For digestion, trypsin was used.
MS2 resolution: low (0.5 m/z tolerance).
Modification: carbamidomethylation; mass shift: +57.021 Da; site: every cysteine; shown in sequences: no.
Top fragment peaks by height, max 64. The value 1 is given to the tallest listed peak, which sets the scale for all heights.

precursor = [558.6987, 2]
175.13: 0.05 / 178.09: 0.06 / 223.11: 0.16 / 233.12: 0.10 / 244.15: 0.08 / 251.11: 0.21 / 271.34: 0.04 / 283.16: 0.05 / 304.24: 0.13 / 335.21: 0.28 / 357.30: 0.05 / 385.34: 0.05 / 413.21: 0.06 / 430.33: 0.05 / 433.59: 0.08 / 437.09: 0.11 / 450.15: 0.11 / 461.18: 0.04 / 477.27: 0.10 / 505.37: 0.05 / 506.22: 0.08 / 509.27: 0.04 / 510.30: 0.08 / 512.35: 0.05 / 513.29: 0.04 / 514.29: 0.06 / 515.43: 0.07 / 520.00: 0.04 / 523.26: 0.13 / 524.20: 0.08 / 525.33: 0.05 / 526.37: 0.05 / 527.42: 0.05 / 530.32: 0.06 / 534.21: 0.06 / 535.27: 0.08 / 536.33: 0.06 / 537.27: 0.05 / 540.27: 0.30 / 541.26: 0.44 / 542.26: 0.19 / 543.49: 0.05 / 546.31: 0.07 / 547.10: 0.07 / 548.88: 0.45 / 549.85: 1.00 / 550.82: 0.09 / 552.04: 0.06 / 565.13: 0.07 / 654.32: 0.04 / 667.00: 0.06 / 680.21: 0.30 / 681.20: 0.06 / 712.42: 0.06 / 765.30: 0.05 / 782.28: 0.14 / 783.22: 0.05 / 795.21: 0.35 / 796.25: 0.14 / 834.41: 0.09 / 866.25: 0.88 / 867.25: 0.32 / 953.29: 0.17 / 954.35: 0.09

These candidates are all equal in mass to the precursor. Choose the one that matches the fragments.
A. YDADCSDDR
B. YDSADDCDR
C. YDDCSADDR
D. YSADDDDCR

D - YSADDDDCR. Count of matched b and y ions: 4 for A, 10 for B, 4 for C and 16 for D.

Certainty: confident
What each peak is: 175.13: y1, 223.11: a2, 233.12: b2-H2O, 251.11: b2, 283.16: y4++, 304.24: b3-H2O, 335.21: y2, 433.59: y7++, 437.09: b4, 450.15: y3, 477.27: y8++, 534.21: b5-H2O, 547.10: y4-H2O, 549.85: parent-H2O++, 565.13: y4, 680.21: y5, 681.20: y5 iso1, 782.28: b7, 783.22: b7 iso1, 795.21: y6, 796.25: y6 iso1, 866.25: y7, 867.25: y7 iso1, 953.29: y8, 954.35: y8 iso1